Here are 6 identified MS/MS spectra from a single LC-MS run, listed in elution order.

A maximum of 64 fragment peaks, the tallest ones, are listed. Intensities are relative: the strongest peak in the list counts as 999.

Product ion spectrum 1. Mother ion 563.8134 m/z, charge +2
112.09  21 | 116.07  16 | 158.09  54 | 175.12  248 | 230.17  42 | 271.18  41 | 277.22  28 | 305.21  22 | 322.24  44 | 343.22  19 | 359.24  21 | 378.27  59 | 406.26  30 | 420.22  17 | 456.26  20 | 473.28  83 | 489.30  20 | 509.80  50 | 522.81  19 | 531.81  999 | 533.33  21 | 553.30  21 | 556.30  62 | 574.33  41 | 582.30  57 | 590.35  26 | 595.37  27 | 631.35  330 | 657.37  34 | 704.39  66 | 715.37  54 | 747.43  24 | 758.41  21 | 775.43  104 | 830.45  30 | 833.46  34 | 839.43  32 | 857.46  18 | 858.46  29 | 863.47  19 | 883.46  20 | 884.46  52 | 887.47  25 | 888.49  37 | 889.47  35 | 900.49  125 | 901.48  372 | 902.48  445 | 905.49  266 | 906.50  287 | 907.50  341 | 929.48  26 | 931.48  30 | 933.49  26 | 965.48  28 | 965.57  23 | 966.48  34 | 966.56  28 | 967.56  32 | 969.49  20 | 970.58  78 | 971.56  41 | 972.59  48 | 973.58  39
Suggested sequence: [TMTpro]-TM[Oxidation]TNALR - 0.90
Precursor mass error: -1.3 ppm | Bond coverage: 6 of 6 | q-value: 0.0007 | Order taken from the database: none
Ion assignments:
112.09  21 "R-NH3 immonium" | 116.07  16 "?" | 158.09  54 "y1-NH3" | 175.12  248 "y1" | 230.17  42 "?" | 271.18  41 "y2-NH3" | 277.22  28 "?" | 305.21  22 "whole tag" | 322.24  44 "?" | 343.22  19 "?" | 359.24  21 "y3" | 378.27  59 "a1" | 406.26  30 "b1" | 420.22  17 "?" | 456.26  20 "y4-NH3" | 473.28  83 "y4" | 489.30  20 "b2-CH4SO" | 509.80  50 "?" | 522.81  19 "?" | 531.81  999 "precursor-CH4SO++" | 533.33  21 "?" | 553.30  21 "b2" | 556.30  62 "?" | 574.33  41 "y5" | 582.30  57 "?" | 590.35  26 "b3-CH4SO" | 595.37  27 "?" | 631.35  330 "?" | 657.37  34 "y6-CH4SO" | 704.39  66 "b4-CH4SO" | 715.37  54 "?" | 747.43  24 "?" | 758.41  21 "?" | 775.43  104 "b5-CH4SO" | 830.45  30 "?" | 833.46  34 "?" | 839.43  32 "b5" | 857.46  18 "?" | 858.46  29 "?" | 863.47  19 "?" | 883.46  20 "?" | 884.46  52 "?" | 887.47  25 "?" | 888.49  37 "?" | 889.47  35 "?" | 900.49  125 "?" | 901.48  372 "?" | 902.48  445 "?" | 905.49  266 "?" | 906.50  287 "?" | 907.50  341 "?" | 929.48  26 "?" | 931.48  30 "?" | 933.49  26 "?" | 965.48  28 "?" | 965.57  23 "?" | 966.48  34 "?" | 966.56  28 "?" | 967.56  32 "?" | 969.49  20 "?" | 970.58  78 "?" | 971.56  41 "?" | 972.59  48 "?" | 973.58  39 "?"

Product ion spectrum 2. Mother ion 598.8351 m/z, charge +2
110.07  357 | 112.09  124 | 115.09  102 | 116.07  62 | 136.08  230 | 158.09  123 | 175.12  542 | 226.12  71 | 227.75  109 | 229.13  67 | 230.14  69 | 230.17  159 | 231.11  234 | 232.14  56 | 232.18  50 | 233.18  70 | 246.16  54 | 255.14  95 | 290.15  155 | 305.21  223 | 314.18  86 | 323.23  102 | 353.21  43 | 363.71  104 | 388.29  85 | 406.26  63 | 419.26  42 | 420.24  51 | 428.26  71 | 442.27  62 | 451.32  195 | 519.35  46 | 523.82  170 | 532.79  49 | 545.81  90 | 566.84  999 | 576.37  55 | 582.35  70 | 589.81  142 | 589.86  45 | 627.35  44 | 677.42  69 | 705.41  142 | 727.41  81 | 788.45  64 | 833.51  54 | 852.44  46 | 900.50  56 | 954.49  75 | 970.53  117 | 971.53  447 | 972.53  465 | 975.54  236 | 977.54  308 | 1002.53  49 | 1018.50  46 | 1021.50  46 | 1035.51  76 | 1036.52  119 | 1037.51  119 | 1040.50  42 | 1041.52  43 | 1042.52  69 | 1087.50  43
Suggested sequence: [TMTpro]-TIGEM[Oxidation]VAR - 0.90
Precursor mass error: +0.1 ppm | Bond coverage: 7 of 7 | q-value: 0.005 | Order taken from the database: none
Ion assignments:
110.07  357 "?" | 112.09  124 "R-NH3 immonium" | 115.09  102 "?" | 116.07  62 "?" | 136.08  230 "?" | 158.09  123 "y1-NH3" | 175.12  542 "y1" | 226.12  71 "?" | 227.75  109 "?" | 229.13  67 "y2-NH3" | 230.14  69 "?" | 230.17  159 "?" | 231.11  234 "?" | 232.14  56 "?" | 232.18  50 "?" | 233.18  70 "?" | 246.16  54 "y2" | 255.14  95 "?" | 290.15  155 "?" | 305.21  223 "whole tag" | 314.18  86 "?" | 323.23  102 "?" | 353.21  43 "?" | 363.71  104 "?" | 388.29  85 "?" | 406.26  63 "b1" | 419.26  42 "?" | 420.24  51 "?" | 428.26  71 "y4-CH4SO" | 442.27  62 "?" | 451.32  195 "?" | 519.35  46 "b2" | 523.82  170 "?" | 532.79  49 "?" | 545.81  90 "?" | 566.84  999 "precursor-CH4SO++" | 576.37  55 "b3" | 582.35  70 "?" | 589.81  142 "?" | 589.86  45 "?" | 627.35  44 "?" | 677.42  69 "a4" | 705.41  142 "b4" | 727.41  81 "y7-CH4SO" | 788.45  64 "b5-CH4SO" | 833.51  54 "?" | 852.44  46 "b5" | 900.50  56 "?" | 954.49  75 "?" | 970.53  117 "?" | 971.53  447 "?" | 972.53  465 "?" | 975.54  236 "?" | 977.54  308 "?" | 1002.53  49 "?" | 1018.50  46 "?" | 1021.50  46 "?" | 1035.51  76 "?" | 1036.52  119 "?" | 1037.51  119 "?" | 1040.50  42 "?" | 1041.52  43 "?" | 1042.52  69 "?" | 1087.50  43 "?"

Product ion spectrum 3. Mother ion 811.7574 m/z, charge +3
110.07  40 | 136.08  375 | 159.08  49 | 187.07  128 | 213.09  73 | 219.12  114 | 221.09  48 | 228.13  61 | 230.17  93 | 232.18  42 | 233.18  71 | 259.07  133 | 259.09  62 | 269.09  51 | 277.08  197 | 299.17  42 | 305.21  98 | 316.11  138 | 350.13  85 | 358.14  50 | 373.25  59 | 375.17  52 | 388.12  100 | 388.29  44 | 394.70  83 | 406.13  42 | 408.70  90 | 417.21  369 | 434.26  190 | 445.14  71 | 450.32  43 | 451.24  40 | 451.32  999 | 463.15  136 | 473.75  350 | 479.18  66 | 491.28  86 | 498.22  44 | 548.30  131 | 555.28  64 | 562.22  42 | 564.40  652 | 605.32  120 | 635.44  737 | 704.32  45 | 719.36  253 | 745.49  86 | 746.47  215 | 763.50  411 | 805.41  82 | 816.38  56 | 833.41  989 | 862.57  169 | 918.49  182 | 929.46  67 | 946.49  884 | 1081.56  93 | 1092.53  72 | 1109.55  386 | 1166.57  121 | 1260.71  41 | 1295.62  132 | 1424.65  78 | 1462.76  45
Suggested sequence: [TMTpro]-EGGGNNLYGEEM[Oxidation]VQALK[TMTpro] - 0.99
Precursor mass error: +0.0 ppm | Bond coverage: 15 of 16 | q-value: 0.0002 | Order taken from the database: E11-M12
Ion assignments:
110.07  40 "?" | 136.08  375 "Y immonium" | 159.08  49 "GE-CO internal" | 187.07  128 "GE internal" | 213.09  73 "?" | 219.12  114 "?" | 221.09  48 "YG internal" | 228.13  61 "NL internal" | 230.17  93 "?" | 232.18  42 "?" | 233.18  71 "?" | 259.07  133 "EM[Oxidation]-H2O internal" | 259.09  62 "EE internal" | 269.09  51 "?" | 277.08  197 "EM[Oxidation] internal" | 299.17  42 "VQA internal" | 305.21  98 "whole tag" | 316.11  138 "GEE internal" | 350.13  85 "YGE internal" | 358.14  50 "?" | 373.25  59 "?" | 375.17  52 "M[Oxidation]VQ internal" | 388.12  100 "EEM[Oxidation]-H2O internal" | 388.29  44 "?" | 394.70  83 "?" | 406.13  42 "EEM[Oxidation] internal" | 408.70  90 "?" | 417.21  369 "?" | 434.26  190 "b1" | 445.14  71 "?" | 450.32  43 "?" | 451.24  40 "?" | 451.32  999 "y1" | 463.15  136 "GEEM[Oxidation] internal" | 473.75  350 "?" | 479.18  66 "YGEE internal" | 491.28  86 "b2" | 498.22  44 "?" | 548.30  131 "b3" | 555.28  64 "?" | 562.22  42 "?" | 564.40  652 "y2" | 605.32  120 "b4" | 635.44  737 "y3" | 704.32  45 "?" | 719.36  253 "b5" | 745.49  86 "y4-H2O" | 746.47  215 "y4-NH3" | 763.50  411 "y4" | 805.41  82 "a6" | 816.38  56 "b6-NH3" | 833.41  989 "b6" | 862.57  169 "y5" | 918.49  182 "a7" | 929.46  67 "b7-NH3" | 946.49  884 "b7" | 1081.56  93 "a8" | 1092.53  72 "b8-NH3" | 1109.55  386 "b8" | 1166.57  121 "b9" | 1260.71  41 "y9-CH4SO" | 1295.62  132 "b10" | 1424.65  78 "?" | 1462.76  45 "?"

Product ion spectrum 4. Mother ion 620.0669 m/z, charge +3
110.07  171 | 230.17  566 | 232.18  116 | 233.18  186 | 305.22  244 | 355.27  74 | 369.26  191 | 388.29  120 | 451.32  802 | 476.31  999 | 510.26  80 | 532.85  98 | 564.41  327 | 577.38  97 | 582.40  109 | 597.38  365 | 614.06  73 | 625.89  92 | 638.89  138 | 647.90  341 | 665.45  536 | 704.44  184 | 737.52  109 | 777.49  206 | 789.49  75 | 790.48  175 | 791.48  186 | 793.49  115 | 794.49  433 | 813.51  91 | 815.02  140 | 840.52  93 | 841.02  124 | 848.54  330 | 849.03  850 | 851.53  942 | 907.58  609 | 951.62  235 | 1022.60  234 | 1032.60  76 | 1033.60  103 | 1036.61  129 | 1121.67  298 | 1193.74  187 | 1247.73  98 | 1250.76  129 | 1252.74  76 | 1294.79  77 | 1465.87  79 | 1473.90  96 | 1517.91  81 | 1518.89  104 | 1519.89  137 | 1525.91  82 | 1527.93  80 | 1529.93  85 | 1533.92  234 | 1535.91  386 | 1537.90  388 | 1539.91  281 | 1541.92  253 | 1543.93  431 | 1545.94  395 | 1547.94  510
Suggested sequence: [TMTpro]-K[TMTpro]VDLETLK[TMTpro] - 0.99
Precursor mass error: +1.7 ppm | Bond coverage: 7 of 7 | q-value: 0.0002 | Order taken from the database: none
Ion assignments:
110.07  171 "?" | 230.17  566 "?" | 232.18  116 "?" | 233.18  186 "?" | 305.22  244 "whole tag" | 355.27  74 "?" | 369.26  191 "b1++" | 388.29  120 "?" | 451.32  802 "y1" | 476.31  999 "b3++" | 510.26  80 "?" | 532.85  98 "b4++" | 564.41  327 "y2" | 577.38  97 "?" | 582.40  109 "?" | 597.38  365 "b5++" | 614.06  73 "precursor-H2O+++" | 625.89  92 "?" | 638.89  138 "b6-H2O++" | 647.90  341 "b6++" | 665.45  536 "y3" | 704.44  184 "b7++" | 737.52  109 "b1" | 777.49  206 "?" | 789.49  75 "?" | 790.48  175 "?" | 791.48  186 "?" | 793.49  115 "?" | 794.49  433 "y4" | 813.51  91 "?" | 815.02  140 "?" | 840.52  93 "?" | 841.02  124 "?" | 848.54  330 "?" | 849.03  850 "?" | 851.53  942 "?" | 907.58  609 "y5" | 951.62  235 "b3" | 1022.60  234 "y6" | 1032.60  76 "?" | 1033.60  103 "?" | 1036.61  129 "?" | 1121.67  298 "y7" | 1193.74  187 "b5" | 1247.73  98 "?" | 1250.76  129 "?" | 1252.74  76 "?" | 1294.79  77 "b6" | 1465.87  79 "?" | 1473.90  96 "?" | 1517.91  81 "?" | 1518.89  104 "?" | 1519.89  137 "?" | 1525.91  82 "?" | 1527.93  80 "?" | 1529.93  85 "?" | 1533.92  234 "?" | 1535.91  386 "?" | 1537.90  388 "?" | 1539.91  281 "?" | 1541.92  253 "?" | 1543.93  431 "?" | 1545.94  395 "?" | 1547.94  510 "?"

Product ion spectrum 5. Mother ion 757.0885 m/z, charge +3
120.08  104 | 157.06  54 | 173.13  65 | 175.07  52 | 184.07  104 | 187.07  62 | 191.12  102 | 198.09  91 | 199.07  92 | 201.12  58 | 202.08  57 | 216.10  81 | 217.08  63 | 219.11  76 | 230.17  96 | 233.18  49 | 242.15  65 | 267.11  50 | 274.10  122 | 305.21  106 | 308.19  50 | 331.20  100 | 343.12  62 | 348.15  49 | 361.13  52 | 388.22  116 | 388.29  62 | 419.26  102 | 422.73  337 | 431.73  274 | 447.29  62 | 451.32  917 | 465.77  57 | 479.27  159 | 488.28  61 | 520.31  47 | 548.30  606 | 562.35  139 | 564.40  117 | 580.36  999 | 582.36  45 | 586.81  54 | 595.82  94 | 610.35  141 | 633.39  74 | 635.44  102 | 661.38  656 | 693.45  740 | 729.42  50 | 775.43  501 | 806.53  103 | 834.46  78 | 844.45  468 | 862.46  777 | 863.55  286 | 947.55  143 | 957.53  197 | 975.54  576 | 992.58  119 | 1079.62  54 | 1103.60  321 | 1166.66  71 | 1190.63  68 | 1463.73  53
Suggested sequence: [TMTpro]-NEINSLQSSEGLLEK[TMTpro] - 0.99
Precursor mass error: -1.0 ppm | Bond coverage: 13 of 14 | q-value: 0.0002 | Order taken from the database: S9-E10
Ion assignments:
120.08  104 "?" | 157.06  54 "SS-H2O internal" | 173.13  65 "SL-CO internal" | 175.07  52 "SS internal" | 184.07  104 "NS-H2O internal" | 187.07  62 "EG internal" | 191.12  102 "?" | 198.09  91 "QS-H2O internal" | 199.07  92 "SE-H2O internal" | 201.12  58 "SL internal" | 202.08  57 "NS internal" | 216.10  81 "QS internal" | 217.08  63 "SE internal" | 219.11  76 "?" | 230.17  96 "?" | 233.18  49 "?" | 242.15  65 "LQ internal" | 267.11  50 "?" | 274.10  122 "SEG internal" | 305.21  106 "whole tag" | 308.19  50 "?" | 331.20  100 "?" | 343.12  62 "?" | 348.15  49 "?" | 361.13  52 "SSEG internal" | 388.22  116 "?" | 388.29  62 "?" | 419.26  102 "b1" | 422.73  337 "?" | 431.73  274 "?" | 447.29  62 "?" | 451.32  917 "y1" | 465.77  57 "?" | 479.27  159 "?" | 488.28  61 "?" | 520.31  47 "a2" | 548.30  606 "b2" | 562.35  139 "y2-H2O" | 564.40  117 "?" | 580.36  999 "y2" | 582.36  45 "?" | 586.81  54 "?" | 595.82  94 "?" | 610.35  141 "?" | 633.39  74 "a3" | 635.44  102 "?" | 661.38  656 "b3" | 693.45  740 "y3" | 729.42  50 "?" | 775.43  501 "b4" | 806.53  103 "y4" | 834.46  78 "a5" | 844.45  468 "b5-H2O" | 862.46  777 "b5" | 863.55  286 "y5" | 947.55  143 "a6" | 957.53  197 "b6-H2O" | 975.54  576 "b6" | 992.58  119 "?" | 1079.62  54 "y7" | 1103.60  321 "b7" | 1166.66  71 "y8" | 1190.63  68 "b8" | 1463.73  53 "b11"

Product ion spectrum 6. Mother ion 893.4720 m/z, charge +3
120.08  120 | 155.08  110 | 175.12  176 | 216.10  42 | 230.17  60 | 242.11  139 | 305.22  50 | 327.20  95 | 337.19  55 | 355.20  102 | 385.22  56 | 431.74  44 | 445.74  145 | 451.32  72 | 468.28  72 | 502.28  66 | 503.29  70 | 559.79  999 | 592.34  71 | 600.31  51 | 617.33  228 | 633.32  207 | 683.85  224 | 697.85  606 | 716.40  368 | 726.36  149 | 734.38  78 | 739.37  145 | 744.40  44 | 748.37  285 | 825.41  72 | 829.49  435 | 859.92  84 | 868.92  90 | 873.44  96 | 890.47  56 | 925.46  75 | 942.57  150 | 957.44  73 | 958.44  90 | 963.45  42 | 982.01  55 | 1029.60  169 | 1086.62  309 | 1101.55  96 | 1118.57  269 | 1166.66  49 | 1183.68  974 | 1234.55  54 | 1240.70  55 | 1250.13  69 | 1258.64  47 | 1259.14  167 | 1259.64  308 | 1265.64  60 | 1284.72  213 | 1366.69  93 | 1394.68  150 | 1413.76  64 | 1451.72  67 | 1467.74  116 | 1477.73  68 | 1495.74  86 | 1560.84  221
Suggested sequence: [TMTpro]-NRGEEIDFETPGSILVNTNLR - 0.99
Precursor mass error: -2.0 ppm | Bond coverage: 14 of 20 | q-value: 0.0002 | Order taken from the database: N1-E5, T18-L20
Ion assignments:
120.08  120 "F immonium" | 155.08  110 "PG internal" | 175.12  176 "y1" | 216.10  42 "NT internal" | 230.17  60 "?" | 242.11  139 "PGS internal" | 305.22  50 "whole tag" | 327.20  95 "LVN internal" | 337.19  55 "?" | 355.20  102 "PGSI internal" | 385.22  56 "y3-NH3" | 431.74  44 "?" | 445.74  145 "b5++" | 451.32  72 "?" | 468.28  72 "PGSIL internal" | 502.28  66 "b6++" | 503.29  70 "y4" | 559.79  999 "b7++" | 592.34  71 "y11++" | 600.31  51 "y5-NH3" | 617.33  228 "y5" | 633.32  207 "b8++" | 683.85  224 "?" | 697.85  606 "b9++" | 716.40  368 "y6" | 726.36  149 "?" | 734.38  78 "?" | 739.37  145 "b10-H2O++" | 744.40  44 "b4-NH3" | 748.37  285 "b10++" | 825.41  72 "b12++" | 829.49  435 "y7" | 859.92  84 "b13-H2O++" | 868.92  90 "b13++" | 873.44  96 "b5-NH3" | 890.47  56 "b5" | 925.46  75 "b14++" | 942.57  150 "y8" | 957.44  73 "?" | 958.44  90 "?" | 963.45  42 "?" | 982.01  55 "b15++" | 1029.60  169 "y9" | 1086.62  309 "y10" | 1101.55  96 "b7-NH3" | 1118.57  269 "b7" | 1166.66  49 "y11-NH3" | 1183.68  974 "y11" | 1234.55  54 "?" | 1240.70  55 "?" | 1250.13  69 "?" | 1258.64  47 "?" | 1259.14  167 "?" | 1259.64  308 "?" | 1265.64  60 "b8" | 1284.72  213 "y12" | 1366.69  93 "a9" | 1394.68  150 "b9" | 1413.76  64 "y13" | 1451.72  67 "?" | 1467.74  116 "a10" | 1477.73  68 "b10-H2O" | 1495.74  86 "b10" | 1560.84  221 "y14"

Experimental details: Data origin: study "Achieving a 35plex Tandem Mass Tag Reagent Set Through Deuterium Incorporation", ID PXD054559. The sample derives from Homo sapiens. Protease used: trypsin. Fragmented using HCD.